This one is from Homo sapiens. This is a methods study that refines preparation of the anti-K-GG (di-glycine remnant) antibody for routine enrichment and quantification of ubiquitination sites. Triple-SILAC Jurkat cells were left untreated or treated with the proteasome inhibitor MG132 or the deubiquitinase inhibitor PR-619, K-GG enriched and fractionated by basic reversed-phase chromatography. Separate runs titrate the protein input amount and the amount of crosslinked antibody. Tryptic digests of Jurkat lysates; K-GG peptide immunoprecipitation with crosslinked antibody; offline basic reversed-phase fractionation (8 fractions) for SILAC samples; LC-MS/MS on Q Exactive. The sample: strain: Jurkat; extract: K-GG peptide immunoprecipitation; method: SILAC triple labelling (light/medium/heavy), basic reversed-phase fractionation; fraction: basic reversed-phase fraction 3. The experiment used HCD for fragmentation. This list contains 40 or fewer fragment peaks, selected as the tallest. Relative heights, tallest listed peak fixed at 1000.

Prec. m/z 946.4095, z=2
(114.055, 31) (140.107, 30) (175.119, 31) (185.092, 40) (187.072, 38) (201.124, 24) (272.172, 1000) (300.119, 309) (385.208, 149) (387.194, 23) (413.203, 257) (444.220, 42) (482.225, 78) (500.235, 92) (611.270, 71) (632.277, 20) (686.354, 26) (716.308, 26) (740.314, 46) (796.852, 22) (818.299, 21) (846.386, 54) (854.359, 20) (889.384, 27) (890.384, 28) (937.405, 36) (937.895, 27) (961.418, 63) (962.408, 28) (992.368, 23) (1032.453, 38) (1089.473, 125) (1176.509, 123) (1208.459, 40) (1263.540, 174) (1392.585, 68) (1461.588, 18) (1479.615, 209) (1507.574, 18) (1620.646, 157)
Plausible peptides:
* [Acetyl]-AADISESSGADC[Carbamidomethyl]KGDPRN (99%)
Monoisotopic mass: 1890.8014 Da
Precursor error: +1.6 ppm
Explained intensity: 59%
Backbone bonds with an ion: 12 of 17
Protein match: Density-regulated protein (DENR, O43583)
Measured neutral mass: 1890.804 Da
Annotation: b1 = 114.06; b2 = 185.09; AD internal = 187.07; IS internal = 201.12; b3 = 300.12; a4 = 385.21; b4 = 413.20; b5-H2O = 482.23; b5 = 500.24; b6-H2O = 611.27; y12²⁺ = 632.28; y6 = 686.35; b7 = 716.31; y14²⁺ = 740.31; y15²⁺ = 796.85; y7 = 846.39; y16²⁺ = 854.36; precursor-H2O²⁺ = 937.41; precursor-NH3²⁺ = 937.90; y8 = 961.42; y9 = 1032.45; y10 = 1089.47; y11 = 1176.51; y12 = 1263.54; y13 = 1392.59; y14 = 1479.62